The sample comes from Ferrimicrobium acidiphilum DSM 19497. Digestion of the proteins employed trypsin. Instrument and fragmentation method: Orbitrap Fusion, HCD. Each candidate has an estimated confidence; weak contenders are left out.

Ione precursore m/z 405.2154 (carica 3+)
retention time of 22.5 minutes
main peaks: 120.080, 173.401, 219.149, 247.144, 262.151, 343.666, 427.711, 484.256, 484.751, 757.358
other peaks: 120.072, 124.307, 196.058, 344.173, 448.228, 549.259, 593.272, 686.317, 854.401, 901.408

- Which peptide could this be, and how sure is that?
  FVLPAHTADSR
Match probability: 0.99

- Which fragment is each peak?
  120.08  imm F
219.15  a2
247.14  b2
262.15  y2
343.67  y6^2
427.71  y8^2
484.26  y9^2
549.26  y5
686.32  y6
757.36  y7
854.40  y8

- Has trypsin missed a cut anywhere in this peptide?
  Count: 0.

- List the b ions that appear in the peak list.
  b2.

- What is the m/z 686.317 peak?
  You are looking at y6 at m/z 686.317, which corresponds to the last 6 residues (HTADSR), charge 1+.